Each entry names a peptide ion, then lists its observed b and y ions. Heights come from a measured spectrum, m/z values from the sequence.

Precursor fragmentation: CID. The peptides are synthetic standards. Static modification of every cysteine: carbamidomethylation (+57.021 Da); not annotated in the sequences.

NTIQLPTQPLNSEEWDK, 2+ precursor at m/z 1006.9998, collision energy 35
329.182 3 b3
448.219 4 y3
457.241 5 b4
510.735 1 y8 2+
559.262 1 y9 2+
570.325 17 b5
577.262 3 y4
623.291 1 y10 2+
667.377 1 b6
706.304 2 y5
722.341 4 y12 2+
768.425 2 b7
778.883 4 y13 2+
793.336 7 y6
842.912 11 y14 2+
896.484 18 b8
899.455 11 y15 2+
907.379 7 y7
949.978 4 y16 2+
993.536 1 b9
1020.463 1 y8
1106.620 2 b10
1117.516 54 y9
1220.663 3 b11
1245.575 4 y10
1307.695 1 b12
1346.622 3 y11
1436.738 3 b13
1443.675 100 y12
1556.759 19 y13
1565.781 5 b14
1684.818 5 y14
1751.860 3 b15
1797.902 1 y15
1866.887 3 b16

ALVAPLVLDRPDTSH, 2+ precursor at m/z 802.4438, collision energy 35
243.109 2 y2
284.197 12 b3
344.156 5 y3
355.234 7 b4
414.186 1 y7 2+
452.287 2 b5
459.183 1 y4
520.262 4 y9 2+
556.236 14 y5
565.371 8 b6
573.356 1 b11 2+
576.804 2 y10 2+
625.330 100 y11 2+
660.849 64 y12 2+
664.439 12 b7
681.393 1 b13 2+
710.383 30 y13 2+
712.337 38 y6
766.925 3 y14 2+
777.523 6 b8
827.364 19 y7
892.550 11 b9
940.448 38 y8
1039.517 17 y9
1048.651 18 b10
1145.704 1 b11
1152.601 5 y10
1249.654 82 y11
1260.731 12 b12
1320.691 9 y12
1361.779 5 b13
1419.759 2 y13
1448.811 14 b14

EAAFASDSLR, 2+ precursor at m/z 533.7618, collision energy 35
175.119 3 y1
272.124 7 b3
288.203 4 y2
375.235 9 y3
398.203 1 y7 2+
419.193 9 b4
490.230 30 b5
490.262 30 y4
577.262 92 b6
577.294 92 y5
648.331 100 y6
692.289 1 b7
779.321 1 b8
795.400 27 y7
866.437 15 y8
892.405 1 b9
937.474 1 y9

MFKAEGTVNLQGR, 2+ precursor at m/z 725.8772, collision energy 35
232.140 4 y2
279.116 3 b2
332.660 3 b6 2+
360.199 9 y3
383.184 1 b7 2+
394.225 4 y7 2+
407.211 8 b3
432.718 1 b8 2+
473.283 9 y4
478.248 28 b4
487.257 3 y9 2+
522.775 1 y10 2+
546.281 1 b10 2+
586.823 100 y11 2+
587.326 100 y5
607.291 31 b5
610.311 4 b11 2+
638.821 1 b12 2+
660.357 20 y12 2+
664.312 8 b6
686.394 20 y6
765.360 6 b7
787.442 14 y7
844.464 77 y8
864.428 9 b8
973.506 68 y9
978.471 5 b9
1044.543 83 y10
1091.555 5 b10
1172.638 7 y11
1219.614 5 b11
1276.635 2 b12
1319.707 1 y12

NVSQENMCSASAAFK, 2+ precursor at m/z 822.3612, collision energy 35
294.181 9 y2
301.151 2 b3
341.182 1 y7 2+
365.218 11 y3
421.197 1 y8 2+
429.209 3 b4
436.255 11 y4
523.287 22 y5
543.739 1 y10 2+
558.252 11 b5
594.325 12 y6
608.260 2 y11 2+
672.290 15 y12 2+
672.295 15 b6
681.357 22 y7
715.806 100 y13 2+
765.340 11 y14 2+
803.335 13 b7
841.387 42 y8
963.366 4 b8
972.428 18 y9
1050.398 3 b9
1086.471 39 y10
1121.435 7 b10
1208.467 4 b11
1215.513 29 y11
1279.504 4 b12
1343.572 11 y12
1350.541 7 b13
1430.604 29 y13
1497.610 6 b14

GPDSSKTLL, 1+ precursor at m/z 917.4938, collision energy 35
270.108 1 b3
346.234 1 y3
357.140 2 b4
444.173 8 b5
474.329 5 y4
561.361 4 y5
572.267 31 b6
648.393 12 y6
673.315 32 b7
763.420 6 y7
786.399 100 b8
860.472 1 y8

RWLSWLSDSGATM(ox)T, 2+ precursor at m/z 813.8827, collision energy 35
267.101 9 y2
343.188 6 b2
368.149 22 y3
439.186 4 y4
456.272 26 b3
465.253 1 b7 2+
496.207 9 y5
543.304 19 b4
566.283 3 b9 2+
583.239 21 y6
630.312 7 b11 2+
680.836 19 b12 2+
698.266 21 y7
729.383 47 b5
754.354 81 b13 2+
785.298 59 y8
842.467 100 b6
898.382 38 y9
929.499 35 b7
1044.526 38 b8
1084.462 16 y10
1131.558 31 b9
1171.494 20 y11
1188.580 13 b10
1259.617 57 b11
1284.578 4 y12
1360.664 33 b12
1507.700 1 b13

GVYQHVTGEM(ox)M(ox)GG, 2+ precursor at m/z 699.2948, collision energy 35
280.096 12 y3
320.160 2 b3
393.201 1 b7 2+
427.132 44 y4
448.219 2 b4
486.233 1 b9 2+
556.174 6 y5
559.750 10 b10 2+
585.278 12 b5
613.196 75 y6
621.250 56 y11 2+
633.268 61 b11 2+
661.779 35 b12 2+
670.784 1 y12 2+
684.346 40 b6
714.243 33 y7
785.394 100 b7
813.312 9 y8
842.416 15 b8
950.371 15 y9
971.458 71 b9
1078.429 7 y10
1118.494 30 b10
1241.493 4 y11
1265.529 1 b11